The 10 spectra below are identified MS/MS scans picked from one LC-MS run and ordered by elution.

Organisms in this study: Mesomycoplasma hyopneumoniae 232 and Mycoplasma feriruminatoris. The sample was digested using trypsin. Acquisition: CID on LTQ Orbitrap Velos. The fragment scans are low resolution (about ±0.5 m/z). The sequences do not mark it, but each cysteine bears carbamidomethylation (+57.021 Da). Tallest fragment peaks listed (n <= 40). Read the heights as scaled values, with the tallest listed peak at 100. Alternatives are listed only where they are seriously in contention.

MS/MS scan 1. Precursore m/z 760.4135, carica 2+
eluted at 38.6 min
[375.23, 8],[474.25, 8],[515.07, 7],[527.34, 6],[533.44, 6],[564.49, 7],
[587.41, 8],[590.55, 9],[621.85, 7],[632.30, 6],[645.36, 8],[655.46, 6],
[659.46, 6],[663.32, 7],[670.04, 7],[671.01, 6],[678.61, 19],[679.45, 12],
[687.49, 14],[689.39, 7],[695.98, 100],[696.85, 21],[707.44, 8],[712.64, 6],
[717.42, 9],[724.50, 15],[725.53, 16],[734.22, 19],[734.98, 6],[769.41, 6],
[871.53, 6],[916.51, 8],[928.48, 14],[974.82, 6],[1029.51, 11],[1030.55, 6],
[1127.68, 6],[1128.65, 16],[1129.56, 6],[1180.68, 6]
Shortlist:
1. QLVNHGHFLVNNK | 0.99
Share of listed intensity explained: 59%; Observed mass: 1518.812 Da
Matched peaks:
[375.23, 8] "y3",[474.25, 8] "y4",[515.07, 7] "unknown",[527.34, 6] "unknown",[533.44, 6] "y9^2+",[564.49, 7] "unknown",
[587.41, 8] "y5",[590.55, 9] "y10^2+",[621.85, 7] "unknown",[632.30, 6] "b6-NH3",[645.36, 8] "unknown",[655.46, 6] "unknown",
[659.46, 6] "unknown",[663.32, 7] "unknown",[670.04, 7] "unknown",[671.01, 6] "unknown",[678.61, 19] "unknown",[679.45, 12] "unknown",
[687.49, 14] "b12^2+",[689.39, 7] "unknown",[695.98, 100] "y12^2+",[696.85, 21] "unknown",[707.44, 8] "unknown",[712.64, 6] "unknown",
[717.42, 9] "y6-NH3",[724.50, 15] "unknown",[725.53, 16] "unknown",[734.22, 19] "y6",[734.98, 6] "unknown",[769.41, 6] "b7-NH3",
[871.53, 6] "y7",[916.51, 8] "b8-NH3",[928.48, 14] "y8",[974.82, 6] "unknown",[1029.51, 11] "b9-NH3",[1030.55, 6] "b9-NH3 M+1",
[1127.68, 6] "b10-H2O",[1128.65, 16] "b10-NH3",[1129.56, 6] "b10-NH3 M+1",[1180.68, 6] "unknown"

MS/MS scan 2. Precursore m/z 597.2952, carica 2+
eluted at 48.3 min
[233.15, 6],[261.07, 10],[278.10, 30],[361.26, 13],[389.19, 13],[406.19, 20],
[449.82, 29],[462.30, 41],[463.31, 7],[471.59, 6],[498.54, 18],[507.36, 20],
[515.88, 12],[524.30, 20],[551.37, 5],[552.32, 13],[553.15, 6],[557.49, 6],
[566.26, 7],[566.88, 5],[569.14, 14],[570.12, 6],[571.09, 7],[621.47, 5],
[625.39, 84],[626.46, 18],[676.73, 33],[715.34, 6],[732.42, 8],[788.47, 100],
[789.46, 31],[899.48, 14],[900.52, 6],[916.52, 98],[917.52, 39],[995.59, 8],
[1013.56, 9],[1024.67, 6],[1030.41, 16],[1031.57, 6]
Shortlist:
1. YNQYYTTIK | 0.99
Share of listed intensity explained: 81%; Observed mass: 1192.576 Da
Matched peaks:
[233.15, 6] "unknown",[261.07, 10] "b2-NH3",[278.10, 30] "b2",[361.26, 13] "y3",[389.19, 13] "b3-NH3",[406.19, 20] "b3",
[449.82, 29] "y7-H2O^2+",[462.30, 41] "y4",[463.31, 7] "y4 M+1",[471.59, 6] "unknown",[498.54, 18] "unknown",[507.36, 20] "unknown",
[515.88, 12] "y8^2+",[524.30, 20] "unknown",[551.37, 5] "b4-H2O",[552.32, 13] "b4-NH3",[553.15, 6] "b4-NH3 M+1",[557.49, 6] "unknown",
[566.26, 7] "unknown",[566.88, 5] "unknown",[569.14, 14] "b4",[570.12, 6] "b4 M+1",[571.09, 7] "unknown",[621.47, 5] "unknown",
[625.39, 84] "y5",[626.46, 18] "y5 M+1",[676.73, 33] "unknown",[715.34, 6] "b5-NH3",[732.42, 8] "b5",[788.47, 100] "y6",
[789.46, 31] "y6 M+1",[899.48, 14] "y7-NH3",[900.52, 6] "y7-NH3 M+1",[916.52, 98] "y7",[917.52, 39] "y7 M+1",[995.59, 8] "unknown",
[1013.56, 9] "y8-NH3",[1024.67, 6] "unknown",[1030.41, 16] "y8 or b8-NH3",[1031.57, 6] "unknown"

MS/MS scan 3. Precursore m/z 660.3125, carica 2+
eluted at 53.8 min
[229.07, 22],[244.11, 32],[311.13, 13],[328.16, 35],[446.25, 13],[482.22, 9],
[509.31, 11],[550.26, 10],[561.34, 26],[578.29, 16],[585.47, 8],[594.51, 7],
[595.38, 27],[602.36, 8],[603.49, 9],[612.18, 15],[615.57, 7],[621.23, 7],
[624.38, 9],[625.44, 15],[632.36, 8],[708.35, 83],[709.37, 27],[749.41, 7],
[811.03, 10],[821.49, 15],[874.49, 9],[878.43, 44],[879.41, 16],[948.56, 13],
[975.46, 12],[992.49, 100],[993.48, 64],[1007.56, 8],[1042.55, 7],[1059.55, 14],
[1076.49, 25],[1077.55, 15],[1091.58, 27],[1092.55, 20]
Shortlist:
1. NNVNGIFDSDPK | 0.99
Share of listed intensity explained: 80%; Observed mass: 1318.610 Da
Matched peaks:
[229.07, 22] "b2",[244.11, 32] "y2",[311.13, 13] "b3-NH3",[328.16, 35] "b3",[446.25, 13] "y4",[482.22, 9] "b5-NH3",
[509.31, 11] "unknown",[550.26, 10] "unknown",[561.34, 26] "y5",[578.29, 16] "unknown",[585.47, 8] "unknown",[594.51, 7] "unknown",
[595.38, 27] "b6-NH3",[602.36, 8] "unknown",[603.49, 9] "y11^2+",[612.18, 15] "unknown",[615.57, 7] "unknown",[621.23, 7] "unknown",
[624.38, 9] "unknown",[625.44, 15] "unknown",[632.36, 8] "unknown",[708.35, 83] "y6",[709.37, 27] "y6 M+1",[749.41, 7] "unknown",
[811.03, 10] "unknown",[821.49, 15] "y7",[874.49, 9] "b8",[878.43, 44] "y8",[879.41, 16] "y8 M+1",[948.56, 13] "unknown",
[975.46, 12] "y9-NH3",[992.49, 100] "y9",[993.48, 64] "y9 M+1",[1007.56, 8] "unknown",[1042.55, 7] "unknown",[1059.55, 14] "b10-NH3",
[1076.49, 25] "b10",[1077.55, 15] "b10 M+1",[1091.58, 27] "y10",[1092.55, 20] "y10 M+1"

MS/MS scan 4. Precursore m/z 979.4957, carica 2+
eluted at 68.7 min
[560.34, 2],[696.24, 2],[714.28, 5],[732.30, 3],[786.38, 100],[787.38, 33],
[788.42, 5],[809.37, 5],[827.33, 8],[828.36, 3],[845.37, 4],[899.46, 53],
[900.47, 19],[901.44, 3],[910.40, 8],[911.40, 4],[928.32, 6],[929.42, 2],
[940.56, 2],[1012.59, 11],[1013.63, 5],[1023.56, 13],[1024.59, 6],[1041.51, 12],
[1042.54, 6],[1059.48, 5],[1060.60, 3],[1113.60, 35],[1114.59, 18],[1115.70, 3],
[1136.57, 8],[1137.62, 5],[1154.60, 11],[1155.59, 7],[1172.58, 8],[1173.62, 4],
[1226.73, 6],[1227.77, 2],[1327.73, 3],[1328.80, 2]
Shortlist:
1. IDDESATITIIPEQQER | 0.90
Share of listed intensity explained: 80%; Observed mass: 1956.977 Da
Matched peaks:
[560.34, 2] "unknown",[696.24, 2] "unknown",[714.28, 5] "b7-H2O",[732.30, 3] "b7",[786.38, 100] "y6",[787.38, 33] "y6 M+1",
[788.42, 5] "unknown",[809.37, 5] "unknown",[827.33, 8] "b8-H2O",[828.36, 3] "b8-H2O M+1",[845.37, 4] "b8",[899.46, 53] "y7",
[900.47, 19] "y7 M+1",[901.44, 3] "unknown",[910.40, 8] "unknown",[911.40, 4] "unknown",[928.32, 6] "unknown",[929.42, 2] "unknown",
[940.56, 2] "unknown",[1012.59, 11] "y8",[1013.63, 5] "y8 M+1",[1023.56, 13] "unknown",[1024.59, 6] "unknown",[1041.51, 12] "b10-H2O",
[1042.54, 6] "unknown",[1059.48, 5] "b10",[1060.60, 3] "b10 M+1",[1113.60, 35] "y9",[1114.59, 18] "y9 M+1",[1115.70, 3] "unknown",
[1136.57, 8] "unknown",[1137.62, 5] "unknown",[1154.60, 11] "b11-H2O",[1155.59, 7] "unknown",[1172.58, 8] "b11",[1173.62, 4] "b11 M+1",
[1226.73, 6] "y10",[1227.77, 2] "y10 M+1",[1327.73, 3] "y11",[1328.80, 2] "y11 M+1"

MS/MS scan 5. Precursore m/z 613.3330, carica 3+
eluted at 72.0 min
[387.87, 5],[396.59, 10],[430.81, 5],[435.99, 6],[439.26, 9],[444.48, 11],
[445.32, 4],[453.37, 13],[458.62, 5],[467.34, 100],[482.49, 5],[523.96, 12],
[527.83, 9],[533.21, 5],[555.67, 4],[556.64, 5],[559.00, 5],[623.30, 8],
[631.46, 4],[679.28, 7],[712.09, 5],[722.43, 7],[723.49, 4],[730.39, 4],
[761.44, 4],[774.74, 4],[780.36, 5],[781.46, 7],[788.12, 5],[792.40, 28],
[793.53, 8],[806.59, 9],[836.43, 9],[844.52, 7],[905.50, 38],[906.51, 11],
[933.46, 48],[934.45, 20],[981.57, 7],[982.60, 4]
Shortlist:
1. LLVHNSQLPNVEEFAK | 0.90
Share of listed intensity explained: 74%; Observed mass: 1836.977 Da
Matched peaks:
[387.87, 5] "unknown",[396.59, 10] "b7^2+",[430.81, 5] "unknown",[435.99, 6] "unknown",[439.26, 9] "unknown",[444.48, 11] "b8-H2O^2+",
[445.32, 4] "unknown",[453.37, 13] "b8^2+",[458.62, 5] "unknown",[467.34, 100] "y8^2+",[482.49, 5] "unknown",[523.96, 12] "y9^2+",
[527.83, 9] "unknown",[533.21, 5] "unknown",[555.67, 4] "unknown",[556.64, 5] "unknown",[559.00, 5] "b10^2+",[623.30, 8] "y5",
[631.46, 4] "y11^2+",[679.28, 7] "unknown",[712.09, 5] "unknown",[722.43, 7] "y6",[723.49, 4] "y6 M+1",[730.39, 4] "unknown",
[761.44, 4] "unknown",[774.74, 4] "unknown",[780.36, 5] "unknown",[781.46, 7] "unknown",[788.12, 5] "unknown",[792.40, 28] "b7",
[793.53, 8] "b7 M+1",[806.59, 9] "y14^2+",[836.43, 9] "y7",[844.52, 7] "unknown",[905.50, 38] "b8",[906.51, 11] "b8 M+1",
[933.46, 48] "y8",[934.45, 20] "y8 M+1",[981.57, 7] "unknown",[982.60, 4] "unknown"

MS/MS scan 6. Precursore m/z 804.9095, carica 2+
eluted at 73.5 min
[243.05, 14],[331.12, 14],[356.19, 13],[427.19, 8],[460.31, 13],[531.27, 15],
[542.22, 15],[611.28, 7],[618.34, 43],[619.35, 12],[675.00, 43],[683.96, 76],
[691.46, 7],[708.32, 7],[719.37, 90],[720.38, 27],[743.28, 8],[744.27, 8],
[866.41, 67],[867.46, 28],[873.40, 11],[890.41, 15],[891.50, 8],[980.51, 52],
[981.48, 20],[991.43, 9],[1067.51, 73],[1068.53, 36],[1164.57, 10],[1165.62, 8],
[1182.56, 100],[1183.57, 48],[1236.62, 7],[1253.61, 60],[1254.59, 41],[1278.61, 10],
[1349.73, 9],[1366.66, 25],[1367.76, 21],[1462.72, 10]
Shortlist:
1. LELADSNFTSAEALK | 0.99
Share of listed intensity explained: 98%; Observed mass: 1607.804 Da
Matched peaks:
[243.05, 14] "b2",[331.12, 14] "y3",[356.19, 13] "b3",[427.19, 8] "b4",[460.31, 13] "y4",[531.27, 15] "y5",
[542.22, 15] "b5",[611.28, 7] "b6-H2O",[618.34, 43] "y6",[619.35, 12] "y6 M+1",[675.00, 43] "y13-H2O^2+",[683.96, 76] "y13^2+",
[691.46, 7] "unknown",[708.32, 7] "unknown",[719.37, 90] "y7",[720.38, 27] "y7 M+1",[743.28, 8] "b7",[744.27, 8] "unknown",
[866.41, 67] "y8",[867.46, 28] "y8 M+1",[873.40, 11] "b8-NH3",[890.41, 15] "b8",[891.50, 8] "b8 M+1",[980.51, 52] "y9",
[981.48, 20] "y9 M+1",[991.43, 9] "b9",[1067.51, 73] "y10",[1068.53, 36] "y10 M+1",[1164.57, 10] "y11-H2O",[1165.62, 8] "y11-H2O M+1",
[1182.56, 100] "y11",[1183.57, 48] "y11 M+1",[1236.62, 7] "y12-NH3",[1253.61, 60] "y12",[1254.59, 41] "y12 M+1",[1278.61, 10] "b12",
[1349.73, 9] "b13 or y13-NH3",[1366.66, 25] "y13",[1367.76, 21] "y13 M+1",[1462.72, 10] "b14"

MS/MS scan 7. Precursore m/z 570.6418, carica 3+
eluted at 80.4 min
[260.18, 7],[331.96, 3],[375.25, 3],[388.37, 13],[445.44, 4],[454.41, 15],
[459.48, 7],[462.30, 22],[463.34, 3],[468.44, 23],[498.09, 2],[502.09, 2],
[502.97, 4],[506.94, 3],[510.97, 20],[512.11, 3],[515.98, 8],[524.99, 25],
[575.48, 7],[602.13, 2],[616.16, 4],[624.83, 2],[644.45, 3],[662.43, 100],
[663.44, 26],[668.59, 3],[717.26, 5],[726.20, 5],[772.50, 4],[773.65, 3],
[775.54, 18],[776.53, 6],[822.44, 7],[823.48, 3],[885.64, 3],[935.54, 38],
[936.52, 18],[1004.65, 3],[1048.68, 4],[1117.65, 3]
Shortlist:
1. YLHSTYGLISLSDIK | 0.99
Share of listed intensity explained: 77%; Observed mass: 1708.904 Da
Matched peaks:
[260.18, 7] "y2",[331.96, 3] "unknown",[375.25, 3] "y3",[388.37, 13] "y7^2+",[445.44, 4] "unknown",[454.41, 15] "unknown",
[459.48, 7] "unknown",[462.30, 22] "y4",[463.34, 3] "y4 M+1",[468.44, 23] "b8^2+",[498.09, 2] "unknown",[502.09, 2] "unknown",
[502.97, 4] "unknown",[506.94, 3] "unknown",[510.97, 20] "unknown",[512.11, 3] "unknown",[515.98, 8] "unknown",[524.99, 25] "b9^2+",
[575.48, 7] "y5",[602.13, 2] "unknown",[616.16, 4] "unknown",[624.83, 2] "b11^2+",[644.45, 3] "y6-H2O",[662.43, 100] "y6",
[663.44, 26] "y6 M+1",[668.59, 3] "b12^2+",[717.26, 5] "unknown",[726.20, 5] "unknown",[772.50, 4] "unknown",[773.65, 3] "unknown",
[775.54, 18] "y7",[776.53, 6] "y7 M+1",[822.44, 7] "b7",[823.48, 3] "b7 M+1",[885.64, 3] "unknown",[935.54, 38] "b8",
[936.52, 18] "b8 M+1",[1004.65, 3] "unknown",[1048.68, 4] "b9",[1117.65, 3] "b10-H2O"

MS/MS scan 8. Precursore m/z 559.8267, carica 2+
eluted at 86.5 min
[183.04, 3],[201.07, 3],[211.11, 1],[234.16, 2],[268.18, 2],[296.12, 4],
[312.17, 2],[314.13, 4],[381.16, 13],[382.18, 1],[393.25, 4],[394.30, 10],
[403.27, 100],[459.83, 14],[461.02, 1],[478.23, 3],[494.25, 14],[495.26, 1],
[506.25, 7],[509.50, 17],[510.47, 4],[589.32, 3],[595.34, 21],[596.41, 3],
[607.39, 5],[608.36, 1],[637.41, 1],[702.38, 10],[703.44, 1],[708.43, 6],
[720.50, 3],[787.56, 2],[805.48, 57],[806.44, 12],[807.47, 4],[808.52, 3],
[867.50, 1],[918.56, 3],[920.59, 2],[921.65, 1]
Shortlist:
1. EALPLTIFSK | 0.99
Share of listed intensity explained: 84%; Observed mass: 1117.639 Da
Matched peaks:
[183.04, 3] "b2-H2O",[201.07, 3] "b2",[211.11, 1] "unknown",[234.16, 2] "y2",[268.18, 2] "unknown",[296.12, 4] "b3-H2O",
[312.17, 2] "unknown",[314.13, 4] "b3",[381.16, 13] "y3",[382.18, 1] "y3 M+1",[393.25, 4] "b4-H2O",[394.30, 10] "y7-H2O^2+",
[403.27, 100] "y7^2+",[459.83, 14] "y8^2+",[461.02, 1] "unknown",[478.23, 3] "unknown",[494.25, 14] "y4",[495.26, 1] "y4 M+1",
[506.25, 7] "b5-H2O",[509.50, 17] "unknown",[510.47, 4] "unknown",[589.32, 3] "unknown",[595.34, 21] "y5",[596.41, 3] "y5 M+1",
[607.39, 5] "b6-H2O",[608.36, 1] "unknown",[637.41, 1] "unknown",[702.38, 10] "unknown",[703.44, 1] "unknown",[708.43, 6] "y6",
[720.50, 3] "b7-H2O",[787.56, 2] "y7-H2O",[805.48, 57] "y7",[806.44, 12] "y7 M+1",[807.47, 4] "unknown",[808.52, 3] "unknown",
[867.50, 1] "b8-H2O",[918.56, 3] "y8",[920.59, 2] "unknown",[921.65, 1] "unknown"

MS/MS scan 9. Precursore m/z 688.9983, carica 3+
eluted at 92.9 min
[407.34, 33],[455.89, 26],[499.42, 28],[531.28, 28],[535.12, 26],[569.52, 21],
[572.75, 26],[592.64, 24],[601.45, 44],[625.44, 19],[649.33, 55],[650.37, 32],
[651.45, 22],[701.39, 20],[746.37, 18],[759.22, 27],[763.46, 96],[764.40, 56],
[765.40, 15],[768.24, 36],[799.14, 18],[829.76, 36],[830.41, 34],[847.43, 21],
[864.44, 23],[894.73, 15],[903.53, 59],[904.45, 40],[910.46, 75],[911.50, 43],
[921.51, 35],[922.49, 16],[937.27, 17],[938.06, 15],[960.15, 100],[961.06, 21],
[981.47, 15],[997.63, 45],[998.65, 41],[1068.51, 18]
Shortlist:
1. SSNNQGIYGFSFNNQFLK | 0.99
Share of listed intensity explained: 75%; Observed mass: 2063.973 Da
Matched peaks:
[407.34, 33] "y3",[455.89, 26] "y7^2+",[499.42, 28] "y8^2+",[531.28, 28] "b5",[535.12, 26] "b10^2+ or y4",[569.52, 21] "b11-H2O^2+",
[572.75, 26] "y9^2+",[592.64, 24] "unknown",[601.45, 44] "y10^2+",[625.44, 19] "unknown",[649.33, 55] "y5",[650.37, 32] "unknown",
[651.45, 22] "unknown",[701.39, 20] "b7",[746.37, 18] "y6-NH3",[759.22, 27] "unknown",[763.46, 96] "y6",[764.40, 56] "y6 M+1",
[765.40, 15] "unknown",[768.24, 36] "y13^2+",[799.14, 18] "unknown",[829.76, 36] "b15^2+",[830.41, 34] "unknown",[847.43, 21] "b8-NH3",
[864.44, 23] "b8",[894.73, 15] "b16-H2O^2+",[903.53, 59] "b16^2+",[904.45, 40] "unknown",[910.46, 75] "y7",[911.50, 43] "y7 M+1",
[921.51, 35] "b9",[922.49, 16] "b9 M+1",[937.27, 17] "unknown",[938.06, 15] "unknown",[960.15, 100] "b17^2+",[961.06, 21] "unknown",
[981.47, 15] "unknown",[997.63, 45] "y8",[998.65, 41] "unknown",[1068.51, 18] "b10"

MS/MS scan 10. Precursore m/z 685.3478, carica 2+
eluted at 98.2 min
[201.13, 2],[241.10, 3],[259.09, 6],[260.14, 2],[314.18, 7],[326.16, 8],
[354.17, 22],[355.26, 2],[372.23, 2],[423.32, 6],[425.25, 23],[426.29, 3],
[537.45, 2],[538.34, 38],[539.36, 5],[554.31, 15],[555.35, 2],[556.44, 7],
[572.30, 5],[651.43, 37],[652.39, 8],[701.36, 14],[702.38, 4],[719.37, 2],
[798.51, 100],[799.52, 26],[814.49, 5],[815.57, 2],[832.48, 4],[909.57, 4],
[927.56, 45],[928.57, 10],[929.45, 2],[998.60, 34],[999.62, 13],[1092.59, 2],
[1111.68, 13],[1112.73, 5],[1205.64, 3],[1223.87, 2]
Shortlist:
1. EEIAEFIDYLK | 0.99
Share of listed intensity explained: 95%; Observed mass: 1368.681 Da
Matched peaks:
[201.13, 2] "unknown",[241.10, 3] "b2-H2O",[259.09, 6] "b2",[260.14, 2] "unknown",[314.18, 7] "unknown",[326.16, 8] "y5^2+",
[354.17, 22] "b3-H2O",[355.26, 2] "b3-H2O M+1",[372.23, 2] "b3",[423.32, 6] "y3",[425.25, 23] "b4-H2O",[426.29, 3] "unknown",
[537.45, 2] "unknown",[538.34, 38] "y4",[539.36, 5] "y4 M+1",[554.31, 15] "b5-H2O",[555.35, 2] "b5-H2O M+1",[556.44, 7] "y9^2+",
[572.30, 5] "b5",[651.43, 37] "y5",[652.39, 8] "y5 M+1",[701.36, 14] "b6-H2O",[702.38, 4] "unknown",[719.37, 2] "b6",
[798.51, 100] "y6",[799.52, 26] "y6 M+1",[814.49, 5] "b7-H2O",[815.57, 2] "b7-H2O M+1",[832.48, 4] "b7",[909.57, 4] "y7-H2O",
[927.56, 45] "y7",[928.57, 10] "y7 M+1",[929.45, 2] "unknown",[998.60, 34] "y8",[999.62, 13] "y8 M+1",[1092.59, 2] "b9-H2O",
[1111.68, 13] "y9",[1112.73, 5] "y9 M+1",[1205.64, 3] "b10-H2O",[1223.87, 2] "unknown"